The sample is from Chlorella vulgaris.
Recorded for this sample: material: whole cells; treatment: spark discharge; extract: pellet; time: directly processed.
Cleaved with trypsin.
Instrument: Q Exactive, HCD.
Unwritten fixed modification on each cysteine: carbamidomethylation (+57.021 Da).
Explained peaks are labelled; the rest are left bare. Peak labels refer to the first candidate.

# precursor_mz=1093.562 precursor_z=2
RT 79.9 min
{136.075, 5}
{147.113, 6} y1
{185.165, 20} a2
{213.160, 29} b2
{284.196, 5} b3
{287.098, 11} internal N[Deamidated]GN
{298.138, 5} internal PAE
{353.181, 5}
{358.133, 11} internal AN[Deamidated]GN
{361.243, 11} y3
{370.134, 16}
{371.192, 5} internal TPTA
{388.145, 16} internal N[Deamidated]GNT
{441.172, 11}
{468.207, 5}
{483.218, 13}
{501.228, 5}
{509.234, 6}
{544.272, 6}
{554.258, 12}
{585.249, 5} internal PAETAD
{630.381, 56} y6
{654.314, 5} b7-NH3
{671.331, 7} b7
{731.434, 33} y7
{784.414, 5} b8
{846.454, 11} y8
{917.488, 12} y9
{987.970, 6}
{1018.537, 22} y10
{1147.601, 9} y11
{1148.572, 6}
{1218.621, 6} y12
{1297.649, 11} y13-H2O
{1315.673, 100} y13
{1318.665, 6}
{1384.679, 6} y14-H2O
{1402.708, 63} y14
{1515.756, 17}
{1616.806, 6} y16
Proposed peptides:
1) IVAN[Deamidated]GNTLSPAETADTPTATIK - 90%
2) IVANGN[Deamidated]TLSPAETADTPTATIK - 10%
The site of the modification is ambiguous.
Modified residues: deamidation on N4 | Theoretical neutral mass: 2185.1114 Da | Protein: Phosphatidylethanolamine-binding protein (D9Q98_001618, A0A9D4Z054) | Neutral mass: 2185.109 Da | Order taken from the database: I1-V2, N4-N6, P17-A19, T20-I21